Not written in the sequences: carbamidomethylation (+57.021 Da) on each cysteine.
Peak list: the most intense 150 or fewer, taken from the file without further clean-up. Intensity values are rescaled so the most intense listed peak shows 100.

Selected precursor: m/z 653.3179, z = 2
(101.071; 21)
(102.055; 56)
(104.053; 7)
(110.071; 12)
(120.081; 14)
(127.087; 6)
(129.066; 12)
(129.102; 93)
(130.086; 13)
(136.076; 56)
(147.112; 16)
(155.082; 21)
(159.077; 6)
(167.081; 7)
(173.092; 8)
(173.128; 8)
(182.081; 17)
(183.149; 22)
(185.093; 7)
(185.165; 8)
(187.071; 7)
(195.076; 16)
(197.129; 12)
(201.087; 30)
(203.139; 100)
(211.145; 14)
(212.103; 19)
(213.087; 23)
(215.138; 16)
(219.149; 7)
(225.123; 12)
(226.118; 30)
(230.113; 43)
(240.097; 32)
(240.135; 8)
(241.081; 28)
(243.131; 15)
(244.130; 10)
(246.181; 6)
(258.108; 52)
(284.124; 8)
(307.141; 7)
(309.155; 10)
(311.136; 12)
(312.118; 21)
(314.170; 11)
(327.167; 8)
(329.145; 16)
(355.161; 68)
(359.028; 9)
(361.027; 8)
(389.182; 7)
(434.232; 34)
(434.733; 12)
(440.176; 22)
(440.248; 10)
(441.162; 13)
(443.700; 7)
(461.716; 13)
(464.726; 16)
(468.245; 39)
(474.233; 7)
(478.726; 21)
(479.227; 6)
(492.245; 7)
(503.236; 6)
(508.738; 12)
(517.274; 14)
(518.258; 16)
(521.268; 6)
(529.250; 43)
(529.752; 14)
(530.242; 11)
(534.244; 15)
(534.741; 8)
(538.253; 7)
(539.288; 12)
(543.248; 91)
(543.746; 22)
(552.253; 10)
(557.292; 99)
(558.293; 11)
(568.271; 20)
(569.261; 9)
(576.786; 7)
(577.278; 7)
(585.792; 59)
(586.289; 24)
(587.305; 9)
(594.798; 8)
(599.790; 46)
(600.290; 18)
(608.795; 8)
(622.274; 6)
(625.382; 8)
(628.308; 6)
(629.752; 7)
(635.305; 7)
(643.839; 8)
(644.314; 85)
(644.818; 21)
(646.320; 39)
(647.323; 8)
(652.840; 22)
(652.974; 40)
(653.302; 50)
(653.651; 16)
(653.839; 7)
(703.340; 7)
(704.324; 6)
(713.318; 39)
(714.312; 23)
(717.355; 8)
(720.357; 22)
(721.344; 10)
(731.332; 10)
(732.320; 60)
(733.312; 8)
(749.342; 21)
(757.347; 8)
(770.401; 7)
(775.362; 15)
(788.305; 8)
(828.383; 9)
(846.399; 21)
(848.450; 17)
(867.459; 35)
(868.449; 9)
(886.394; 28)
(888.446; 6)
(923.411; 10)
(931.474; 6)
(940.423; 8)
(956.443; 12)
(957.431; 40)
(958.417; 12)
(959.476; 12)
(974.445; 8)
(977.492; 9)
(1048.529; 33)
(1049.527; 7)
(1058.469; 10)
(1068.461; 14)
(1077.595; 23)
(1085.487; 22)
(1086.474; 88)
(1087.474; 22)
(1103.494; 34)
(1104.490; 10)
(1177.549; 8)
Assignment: QEAEKYPGAELA
Chance of being right: 0.99
Lower-ranked matches: none
PTMs: none
Theoretical neutral mass: 1304.6248 Da
Error: -2.8 ppm
Matched intensity: 58%
Bond coverage: 8 of 11
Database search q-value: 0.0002
Species: Homo sapiens
Cleavage: one end was not made by the enzyme
Stretches of unproven order: Q1-E2, G8-E10
Annotation: a1 = 101.071, imm(E) = 102.055, int. PG-28 = 127.087, int. GA = 129.066, imm(Y) = 136.076, int. PG = 155.082, int. EA-28 = 173.092, int. EA = 201.087, y2 = 203.139, int. EL-28 = 215.138, int. EL-18 = 225.123, int. PGA = 226.118, a2 = 230.113, b2-18 = 240.097, b2-17 = 241.081, int. EL = 243.131, b2 = 258.108, b3-18 = 311.136, b3-17 = 312.118, y3-18 = 314.170, b3 = 329.145, int. PGAE = 355.161, int. YPGA = 389.182, b4-18 = 440.176, b4-17 = 441.162, b8-17^2 = 443.700, int. PGAEL = 468.245, b9-18^2 = 478.726, b9-18^2 iso1 = 479.227, int. AEKY = 492.245, int. EKYP = 518.258, b10-18^2 = 543.248, b10-18^2 iso1 = 543.746, b10^2 = 552.253, y6 = 557.292, y6 iso1 = 558.293, b5-18 = 568.271, b5-17 = 569.261, b11-18^2 = 599.790, b11-18^2 iso1 = 600.290, b11^2 = 608.795, p-18^2 = 644.314, p-18^2 iso1 = 644.818, y7 = 720.357, b6-18 = 731.332, b6-17 = 732.320, b6 = 749.342, b7-18 = 828.383, b7 = 846.399, y8 = 848.450, b8-17 = 886.394, b9-18 = 956.443, b9-17 = 957.431, y9-18 = 959.476, y9 = 977.492, y10 = 1048.529, y10 iso1 = 1049.527, b10-18 = 1085.487, b10-17 = 1086.474, b10-17 iso1 = 1087.474, b10 = 1103.494, b10 iso1 = 1104.490

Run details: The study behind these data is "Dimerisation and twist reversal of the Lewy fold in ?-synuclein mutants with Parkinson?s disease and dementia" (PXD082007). This one is from Homo sapiens. Sample conditions: material: brain; extract: sarkosyl-insoluble fraction; method: label-free LC-MS/MS, Q Exactive Plus. The protein sample was treated with trypsin for digestion. The method of fragmentation was HCD.